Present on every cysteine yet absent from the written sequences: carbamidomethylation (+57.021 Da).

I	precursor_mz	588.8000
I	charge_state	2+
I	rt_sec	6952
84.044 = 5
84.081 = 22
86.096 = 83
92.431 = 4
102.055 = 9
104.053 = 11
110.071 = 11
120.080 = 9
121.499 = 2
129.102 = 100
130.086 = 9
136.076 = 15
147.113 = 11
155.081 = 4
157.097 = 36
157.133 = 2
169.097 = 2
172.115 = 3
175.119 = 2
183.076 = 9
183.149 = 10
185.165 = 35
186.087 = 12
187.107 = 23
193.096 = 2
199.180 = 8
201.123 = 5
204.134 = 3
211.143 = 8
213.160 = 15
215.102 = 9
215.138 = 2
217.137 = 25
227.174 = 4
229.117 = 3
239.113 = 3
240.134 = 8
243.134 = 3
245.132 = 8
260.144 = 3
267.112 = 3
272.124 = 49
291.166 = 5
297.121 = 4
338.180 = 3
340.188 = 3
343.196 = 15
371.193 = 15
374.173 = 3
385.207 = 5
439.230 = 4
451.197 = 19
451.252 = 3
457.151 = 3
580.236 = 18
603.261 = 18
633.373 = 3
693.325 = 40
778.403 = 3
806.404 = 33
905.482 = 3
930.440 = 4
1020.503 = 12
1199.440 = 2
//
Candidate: GVDVIIECSGK, probability 50%; or GVDVILECSGK, probability 50%
Neutral mass: 1175.585 Da
Annotated peaks (first sequence): 147.113 [y1] | 204.134 [y2] | 291.166 [y3] | 451.197 [y4] | 580.236 [y5] | 693.325 [y6] | 806.404 [y7] | 905.482 [y8] | 1020.503 [y9] | 157.097 [b2] | 272.124 [b3] | 371.193 [b4] | 130.086 [y1-NH3] | 187.107 [y2-NH3] | 129.102 [a2] | 343.196 [a4] | 185.165 [VI-CO internal] | 199.180 [II-CO internal] | 213.160 [VI internal] | 215.102 [VD internal] | 215.138 [IE-CO internal] | 227.174 [II internal] | 243.134 [IE internal] | 84.044 [E-H2O immonium] | 84.081 [K-NH3 immonium] | 86.096 [L/I immonium] | 102.055 [E immonium]

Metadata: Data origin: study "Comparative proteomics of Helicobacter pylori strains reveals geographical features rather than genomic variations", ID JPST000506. The sample: organism: Helicobacter pylori. Protein cleavage by trypsin.